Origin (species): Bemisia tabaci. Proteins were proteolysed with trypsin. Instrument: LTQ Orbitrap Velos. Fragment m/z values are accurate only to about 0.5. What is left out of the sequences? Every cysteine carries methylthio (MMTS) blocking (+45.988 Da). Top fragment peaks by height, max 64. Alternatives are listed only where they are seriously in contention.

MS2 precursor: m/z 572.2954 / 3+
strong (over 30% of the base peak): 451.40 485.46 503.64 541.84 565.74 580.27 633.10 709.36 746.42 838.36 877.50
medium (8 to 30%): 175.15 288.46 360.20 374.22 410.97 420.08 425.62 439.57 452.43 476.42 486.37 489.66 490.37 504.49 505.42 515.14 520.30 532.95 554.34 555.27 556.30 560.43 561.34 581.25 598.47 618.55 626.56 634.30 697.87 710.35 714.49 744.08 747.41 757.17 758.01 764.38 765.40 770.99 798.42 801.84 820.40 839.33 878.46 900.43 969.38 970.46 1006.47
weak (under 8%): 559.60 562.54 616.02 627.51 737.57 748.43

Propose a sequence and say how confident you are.
* IKDYLLMEEEYIR (high)

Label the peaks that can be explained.
485.46  y7^2
633.10  b10^2
746.42  b6
709.36  y5
838.36  y6
451.40  y3
580.27  y4
541.84  y8^2
877.50  b7
503.64  b8^2
747.41  b6 isotope
839.33  y6 isotope
969.38  y7
374.22  b6^2
439.57  b7^2
710.35  y5 isotope
878.46  b7 isotope
520.30  b4
581.25  y4 isotope
770.99  b12^2
714.49  b11^2
452.43  y3 isotope
598.47  y9^2
820.40  y6-H2O
175.15  y1
970.46  y7 isotope
801.84  y12^2
1006.47  b8
737.57  y11^2

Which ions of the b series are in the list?
b4, b6, b7, b8, b10, b11 and b12.

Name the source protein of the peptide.
AAA+ ATPase domain-containing protein (BEMITA_LOCUS12530, A0A9P0CHB9), residues 68 to 80.

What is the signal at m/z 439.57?
What appears at m/z 439.57 is b7^2, namely the first 7 residues (IKDYLLM), charge 2+.

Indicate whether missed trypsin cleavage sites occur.
Missed sites: 1, after K2.